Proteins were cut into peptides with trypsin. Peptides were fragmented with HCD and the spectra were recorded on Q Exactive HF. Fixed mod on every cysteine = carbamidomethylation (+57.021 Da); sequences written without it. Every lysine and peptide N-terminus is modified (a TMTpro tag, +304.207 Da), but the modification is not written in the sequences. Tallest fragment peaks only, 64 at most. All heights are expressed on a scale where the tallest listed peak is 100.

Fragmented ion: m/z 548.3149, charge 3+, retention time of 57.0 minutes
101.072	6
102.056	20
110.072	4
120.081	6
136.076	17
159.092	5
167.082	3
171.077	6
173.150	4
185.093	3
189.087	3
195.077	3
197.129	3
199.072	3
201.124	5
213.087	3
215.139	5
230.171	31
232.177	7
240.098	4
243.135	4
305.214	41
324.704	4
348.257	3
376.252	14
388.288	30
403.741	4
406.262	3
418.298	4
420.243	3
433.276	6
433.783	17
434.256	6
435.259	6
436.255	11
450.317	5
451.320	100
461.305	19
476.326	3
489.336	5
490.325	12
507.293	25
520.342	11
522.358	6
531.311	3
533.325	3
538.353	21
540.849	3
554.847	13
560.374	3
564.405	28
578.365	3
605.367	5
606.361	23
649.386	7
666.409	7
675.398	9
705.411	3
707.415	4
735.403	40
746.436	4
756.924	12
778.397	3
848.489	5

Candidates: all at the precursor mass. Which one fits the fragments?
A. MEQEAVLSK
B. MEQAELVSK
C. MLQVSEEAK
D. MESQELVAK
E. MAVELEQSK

It's E: MAVELEQSK.

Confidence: high
Peak labels:
y1: 451.320
cleaved tag: 305.214
b4: 735.403
b2: 507.293
b3: 606.361
y2: 538.353
imm E: 102.056
b1: 436.255
y2-H2O: 520.342
y3-NH3: 649.386
y3: 666.409
imm Q: 101.072
b5: 848.489
y3-H2O++: 324.704
a3: 578.365